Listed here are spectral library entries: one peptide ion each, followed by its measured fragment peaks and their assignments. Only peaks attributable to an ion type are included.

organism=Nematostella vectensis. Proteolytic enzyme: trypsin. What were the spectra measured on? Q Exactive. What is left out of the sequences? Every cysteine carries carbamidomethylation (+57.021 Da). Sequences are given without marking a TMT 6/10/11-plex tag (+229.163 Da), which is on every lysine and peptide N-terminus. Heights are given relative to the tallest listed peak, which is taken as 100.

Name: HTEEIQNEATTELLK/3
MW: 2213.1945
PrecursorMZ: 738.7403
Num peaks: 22
101.071 12 imm(Q)
226.081 10 int(NE-H2O)
230.169 56 whole tag
231.097 7 int(TE)
244.092 14 int(NE)
367.227 9 b1
376.274 100 y1
489.358 78 y2
597.318 9 b3
602.441 46 y3
726.359 70 b4
731.483 21 y4
811.448 15 a5
832.530 20 y5
839.442 53 b5
933.578 18 y6
967.500 53 b6
1004.614 10 y7
1064.516 10 b7-NH3
1081.543 30 b7
1210.585 45 b8
1281.622 14 b9
Posterior probability: 0.99

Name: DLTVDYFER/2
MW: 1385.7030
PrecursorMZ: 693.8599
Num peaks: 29
102.055 7 imm(E)
112.087 10 imm(R-NH3)
120.081 42 imm(F)
136.075 35 imm(Y)
158.092 11 y1-NH3
175.119 92 y1
230.170 33 whole tag
277.117 8 int(FE)
283.144 5 int(YF-CO)
287.134 11 y2-NH3
311.138 5 int(YF)
345.196 40 b1
430.285 9 a2
434.203 8 y3-NH3
451.229 5 y3
458.280 15 b2
559.328 23 b3
597.265 6 y4-NH3
614.292 87 y4
658.396 13 b4
684.852 5 parent-H2O++
729.319 6 y5
773.423 100 b5
908.494 6 a6
929.434 11 y7
936.486 28 b6
1042.518 32 y8
1083.555 9 b7
1212.592 7 b8
Posterior probability: 0.99

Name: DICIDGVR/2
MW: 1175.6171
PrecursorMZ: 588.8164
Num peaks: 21
112.087 5 imm(R-NH3)
133.043 4 imm(C(cam))
157.097 4 int(GV)
158.092 16 y1-NH3
175.118 49 y1
230.169 21 whole tag
257.160 3 y2-NH3
314.181 7 y3-NH3
331.207 100 y3
345.196 26 b1
429.207 4 y4-NH3
430.285 6 a2
458.280 12 b2
618.309 26 b3
703.398 4 a4
719.347 5 y6
731.393 7 b4
832.431 20 y7
846.419 44 b5
903.440 24 b6
1002.513 3 b7
Posterior probability: 0.99

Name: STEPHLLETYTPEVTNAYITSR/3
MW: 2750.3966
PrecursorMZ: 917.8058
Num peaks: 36
110.071 22 imm(H)
136.075 4 imm(Y)
175.118 5 y1
199.107 4 int(TP)
207.123 5 int(PH-CO)
227.102 7 int(EP)
230.169 6 whole tag
235.118 7 int(PH)
326.169 4 int(PEV)
363.197 3 y3
418.249 2 b2
519.296 3 a3
547.290 30 b3
639.343 4 y5
644.342 16 b4
753.406 40 a5
781.401 100 b5
824.422 4 y7
866.489 8 a6
894.485 49 b6
925.470 8 y8
979.571 3 a7
1007.569 19 b7
1024.537 7 y9
1108.615 3 a8
1136.610 21 b8
1153.582 3 y10
1219.647 28 b9-H2O
1237.656 8 b9
1250.633 40 y11
1351.678 10 y12
1382.708 2 b10-H2O
1483.757 4 b11-H2O
1514.743 5 y13
1615.788 5 y14
1744.836 3 y15
Posterior probability: 0.99

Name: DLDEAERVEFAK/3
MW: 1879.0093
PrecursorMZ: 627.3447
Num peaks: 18
102.055 40 imm(E)
120.081 47 imm(F)
230.169 100 whole tag
345.196 34 b1
376.275 53 y1
447.311 45 y2
573.306 72 b3
594.380 51 y3
702.348 41 b4
723.421 38 y4
773.384 24 b5
822.487 25 y5
902.422 18 b6
978.590 24 y6
1058.529 26 b7
1178.669 26 y8
1307.708 54 y9
1535.821 33 y11
Posterior probability: 0.99